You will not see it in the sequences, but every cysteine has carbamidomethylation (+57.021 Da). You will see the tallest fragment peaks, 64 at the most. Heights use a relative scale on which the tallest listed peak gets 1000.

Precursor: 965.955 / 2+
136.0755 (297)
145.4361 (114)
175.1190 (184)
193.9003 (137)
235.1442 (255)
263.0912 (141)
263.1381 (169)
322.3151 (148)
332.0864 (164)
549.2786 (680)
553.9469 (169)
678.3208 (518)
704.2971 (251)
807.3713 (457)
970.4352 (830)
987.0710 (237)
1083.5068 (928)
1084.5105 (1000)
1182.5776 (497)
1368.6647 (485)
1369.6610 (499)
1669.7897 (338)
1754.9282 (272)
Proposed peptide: VYGDGAWVLYEEPNYR, probability 99%
Molecular formula: C90H123N21O27; Share of listed intensity explained: 78%; Bonds covered: 9 of 15; Residues the ladder does not order: V1-Y2, G3-A6, P13-Y15
Matched peaks: {"immonium Y": 136.08, "y(1)": 175.12, "a(2)": 235.14, "b(2)": 263.14, "y(4)": 549.28, "y(5)": 678.32, "y(6)": 807.37, "y(7)": 970.44, "y(8)": 1083.51, "y(8) isotope": 1084.51, "y(9)": 1182.58, "y(10)": 1368.66, "y(10) isotope": 1369.66}

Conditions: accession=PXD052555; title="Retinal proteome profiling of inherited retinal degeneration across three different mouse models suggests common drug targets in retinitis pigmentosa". Organism of origin: Mus musculus. Retinal proteomes of inherited retinal degeneration mouse models were compared with age- and sex-matched wild-type mice to find shared disease pathways and possible drug targets in retinitis pigmentosa. This set holds the rd10 cohort reared in darkness to postnatal day 28, then moved to cyclic light and sampled at postnatal day 38, with 6 rd10 and 6 wild-type retinas analysed by data-dependent acquisition. Sample conditions: material: retina; genotype: Pde6b rd10 homozygous; health: retinitis pigmentosa model; time: postnatal day 38; setting: dark rearing to postnatal day 28, then cyclic light rearing for 9 days; sex: female. Enzyme used for proteolysis: trypsin. Acquisition details: instrument Q Exactive, fragmentation HCD.